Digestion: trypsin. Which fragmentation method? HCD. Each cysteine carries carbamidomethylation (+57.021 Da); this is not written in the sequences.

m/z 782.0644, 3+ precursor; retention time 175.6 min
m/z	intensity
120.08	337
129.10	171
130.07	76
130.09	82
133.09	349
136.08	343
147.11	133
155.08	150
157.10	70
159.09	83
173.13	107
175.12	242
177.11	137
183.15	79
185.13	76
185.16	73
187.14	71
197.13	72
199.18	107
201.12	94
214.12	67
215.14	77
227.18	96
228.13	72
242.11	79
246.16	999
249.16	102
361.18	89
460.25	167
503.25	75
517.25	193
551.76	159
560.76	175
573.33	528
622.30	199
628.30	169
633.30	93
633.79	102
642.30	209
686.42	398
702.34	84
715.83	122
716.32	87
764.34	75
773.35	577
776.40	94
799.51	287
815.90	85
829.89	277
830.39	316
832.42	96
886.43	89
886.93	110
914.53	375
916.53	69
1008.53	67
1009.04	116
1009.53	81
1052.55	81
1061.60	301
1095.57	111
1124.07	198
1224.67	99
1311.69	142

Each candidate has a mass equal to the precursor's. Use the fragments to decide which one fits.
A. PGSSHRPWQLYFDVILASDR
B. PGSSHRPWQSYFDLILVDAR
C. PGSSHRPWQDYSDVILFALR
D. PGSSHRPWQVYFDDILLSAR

Answer: B
A count of matched b and y ions gives 9 for A, 24 for B, 9 for C and 10 for D.

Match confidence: near certain
Interpreted peaks:
Imm-F 120.08
Imm-Y 136.08
b(2)+ 155.08
Imm-W 159.09
y(1)+ 175.12
int(LI-CO) 199.18
a(3)+ 214.12
int(LI) 227.18
b(3)+ 242.11
y(2)+ 246.16
y(3)+ 361.18
y(4)+ 460.25
b(9)++ 517.25
b(10)-H2O++ 551.76
b(10)++ 560.76
y(5)+ 573.33
b(6)+ 622.30
b(11)-H2O++ 633.30
b(11)-NH3++ 633.79
b(11)++ 642.30
y(6)+ 686.42
b(7)-NH3+ 702.34
b(12)++ 715.83
b(13)-H2O++ 764.34
b(13)++ 773.35
y(7)+ 799.51
b(14)++ 829.89
b(14)++ isotope 830.39
b(15)++ 886.43
b(15)++ isotope 886.93
y(8)+ 914.53
y(16)++ 1008.53
y(9)+ 1061.60
y(18)++ 1095.57
y(19)++ 1124.07
y(10)+ 1224.67
y(11)+ 1311.69